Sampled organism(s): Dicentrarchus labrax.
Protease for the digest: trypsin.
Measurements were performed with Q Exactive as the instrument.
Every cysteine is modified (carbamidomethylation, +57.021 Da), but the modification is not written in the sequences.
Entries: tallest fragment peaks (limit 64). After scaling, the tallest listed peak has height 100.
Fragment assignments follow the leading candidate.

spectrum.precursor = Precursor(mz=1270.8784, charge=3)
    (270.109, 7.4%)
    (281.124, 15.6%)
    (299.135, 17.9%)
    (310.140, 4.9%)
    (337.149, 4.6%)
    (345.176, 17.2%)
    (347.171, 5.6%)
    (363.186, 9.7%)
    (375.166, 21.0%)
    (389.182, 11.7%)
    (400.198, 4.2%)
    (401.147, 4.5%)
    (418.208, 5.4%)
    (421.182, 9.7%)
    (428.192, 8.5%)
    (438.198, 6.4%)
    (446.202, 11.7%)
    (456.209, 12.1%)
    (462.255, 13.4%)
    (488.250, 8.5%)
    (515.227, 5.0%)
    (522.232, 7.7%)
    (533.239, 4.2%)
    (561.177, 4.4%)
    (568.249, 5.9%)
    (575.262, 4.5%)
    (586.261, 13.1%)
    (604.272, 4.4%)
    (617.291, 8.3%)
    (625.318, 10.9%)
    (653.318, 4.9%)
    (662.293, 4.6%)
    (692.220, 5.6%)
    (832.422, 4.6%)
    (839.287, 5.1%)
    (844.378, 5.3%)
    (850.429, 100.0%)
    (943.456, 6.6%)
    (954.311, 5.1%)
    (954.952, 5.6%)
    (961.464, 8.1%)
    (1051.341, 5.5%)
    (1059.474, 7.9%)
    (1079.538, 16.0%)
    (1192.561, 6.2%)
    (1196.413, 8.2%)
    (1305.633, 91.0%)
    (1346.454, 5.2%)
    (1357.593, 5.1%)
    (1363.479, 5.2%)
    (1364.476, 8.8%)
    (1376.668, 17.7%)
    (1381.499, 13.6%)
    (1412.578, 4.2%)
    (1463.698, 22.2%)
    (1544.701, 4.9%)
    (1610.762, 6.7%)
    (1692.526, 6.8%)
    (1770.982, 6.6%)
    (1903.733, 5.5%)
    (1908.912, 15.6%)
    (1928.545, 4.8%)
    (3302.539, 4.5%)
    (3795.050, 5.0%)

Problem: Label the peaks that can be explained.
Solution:
363.186 → y_3
462.255 → y_4
625.318 → y_5
850.429 → y_7
1079.538 → y_9
1305.633 → y_11
653.318 → y_11++
1376.668 → y_12
1463.698 → y_13
1610.762 → y_14
1908.912 → y_17
954.952 → y_17++
270.109 → b_3
401.147 → b_4
561.177 → b_5
692.220 → b_6
839.287 → b_7
954.311 → b_8
1196.413 → b_10
1381.499 → b_13
345.176 → y_3-H2O
832.422 → y_7-H2O
961.464 → y_8-NH3
1051.341 → b_9-NH3
1363.479 → b_13-H2O
1364.476 → b_13-NH3
281.124 → internal-PNS-H2O
299.135 → internal-PNS
375.166 → internal-PNY
389.182 → internal-PQY
446.202 → internal-APNY
456.209 → internal-PETQ
488.250 → internal-PQYV
522.232 → internal-PNYF
604.272 → internal-PNSFSA
617.291 → internal-PQYVE

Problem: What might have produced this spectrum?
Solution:
  DGPMCMFDNQGGAPNYFPNSFSAPETQPQYVESK (0.99)

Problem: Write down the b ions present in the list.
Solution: b3, b4, b5, b6, b7, b8, b10 and b13.

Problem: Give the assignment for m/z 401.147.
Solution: The peak at m/z 401.147 belongs to b_4, i.e. the first 4 residues (DGPM), charge 1+.

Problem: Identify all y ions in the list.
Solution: y3, y4, y5, y7, y9, y11, y12, y13, y14 and y17.

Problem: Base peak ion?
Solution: m/z 850.429: y_7, the last 7 residues (PQYVESK), charge 1+.